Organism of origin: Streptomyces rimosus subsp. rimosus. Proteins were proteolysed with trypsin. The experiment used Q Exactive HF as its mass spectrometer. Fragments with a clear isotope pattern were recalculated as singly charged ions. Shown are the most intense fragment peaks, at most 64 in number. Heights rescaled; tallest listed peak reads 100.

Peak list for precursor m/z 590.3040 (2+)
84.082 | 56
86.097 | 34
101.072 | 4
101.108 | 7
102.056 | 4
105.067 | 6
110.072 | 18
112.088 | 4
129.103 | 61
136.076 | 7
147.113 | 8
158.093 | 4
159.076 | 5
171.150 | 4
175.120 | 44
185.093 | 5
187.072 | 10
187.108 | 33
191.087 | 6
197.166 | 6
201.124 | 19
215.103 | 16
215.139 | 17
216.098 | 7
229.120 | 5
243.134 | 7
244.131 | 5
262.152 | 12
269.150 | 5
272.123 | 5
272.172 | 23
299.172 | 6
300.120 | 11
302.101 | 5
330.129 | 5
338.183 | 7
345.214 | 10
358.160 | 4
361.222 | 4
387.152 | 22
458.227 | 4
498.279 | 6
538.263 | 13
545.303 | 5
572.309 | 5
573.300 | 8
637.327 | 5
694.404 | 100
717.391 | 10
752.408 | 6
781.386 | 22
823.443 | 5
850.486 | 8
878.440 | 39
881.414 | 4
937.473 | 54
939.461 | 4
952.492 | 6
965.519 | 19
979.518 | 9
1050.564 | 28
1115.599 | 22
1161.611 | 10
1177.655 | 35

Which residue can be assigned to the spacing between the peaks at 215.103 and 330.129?
Gap 115.026: aspartate (D), residue mass 115.027.

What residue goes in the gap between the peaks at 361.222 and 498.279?
Delta = 137.057; match: histidine (H) (residue mass 137.059).

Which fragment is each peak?
175.12: y1 +R; 361.22: y3 +SV; 498.28: y4 +H; 299.17: y5++ +V; 694.40: y6 +P; 850.49: y8 +GV; 965.52: y9 +D; 215.10: b2 +DV; 330.13: b3 +D; 387.15: b4 +G; 158.09: y1-NH3; 187.11: a2; 272.12: internal VDG; 110.07: imm(H); 112.09: imm(R-NH3)

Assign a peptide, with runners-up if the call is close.
DVDGVPVHSVR
Confidence in the match: 0.90

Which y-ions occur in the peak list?
y1, y3, y4, y5, y6, y8 and y9.

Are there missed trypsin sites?
It has none.

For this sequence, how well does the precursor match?
From the calculated m/z, 590.3095, an error of -9.3 ppm follows.

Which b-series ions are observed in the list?
b2, b3 and b4.